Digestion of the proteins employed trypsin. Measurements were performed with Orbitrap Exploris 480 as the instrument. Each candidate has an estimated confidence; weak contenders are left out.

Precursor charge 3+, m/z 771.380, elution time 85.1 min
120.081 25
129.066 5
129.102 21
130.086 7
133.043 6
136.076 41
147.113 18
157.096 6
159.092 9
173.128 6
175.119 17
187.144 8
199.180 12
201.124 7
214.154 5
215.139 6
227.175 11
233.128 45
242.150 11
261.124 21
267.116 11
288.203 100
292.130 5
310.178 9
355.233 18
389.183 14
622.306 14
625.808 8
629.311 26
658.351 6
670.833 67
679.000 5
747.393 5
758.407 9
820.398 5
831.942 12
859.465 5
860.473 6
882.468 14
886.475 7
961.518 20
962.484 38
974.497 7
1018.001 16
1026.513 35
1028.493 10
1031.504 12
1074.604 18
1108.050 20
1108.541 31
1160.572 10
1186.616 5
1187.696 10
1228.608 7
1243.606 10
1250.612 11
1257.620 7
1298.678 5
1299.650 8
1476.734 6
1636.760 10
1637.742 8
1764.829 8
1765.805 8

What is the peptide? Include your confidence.
PYQC(cam)TFTVWSRPWLSDIR
ID confidence: 99%
Lower-ranked matches: nothing close

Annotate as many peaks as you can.
288.203 is y2 | 233.128 is a2 | 136.076 is immonium Y | 962.484 is y15^2 | 1026.513 is y16^2 | 120.081 is immonium F | 261.124 is b2 | 1108.050 is y17^2 | 175.119 is y1 | 1018.001 is y16-17^2 | 389.183 is b3 | 882.468 is y14^2 | 831.942 is y13^2 | 758.407 is y12^2 | 159.092 is immonium W | 201.124 is int(TV) | 886.475 is y7 | 658.351 is y10^2 | 133.043 is immonium C(cam) | 173.128 is int(TV-28) | 292.130 is int(YQ) | 1298.678 is y10-17

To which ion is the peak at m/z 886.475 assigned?
The peak at m/z 886.475 is assigned to y7, which represents the last 7 residues (PWLSDIR), charge 1+.

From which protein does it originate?
Cystatin C (amyloid angiopathy and cerebral hemorrhage) (A0A8C4DDY2), residues 86 to 103.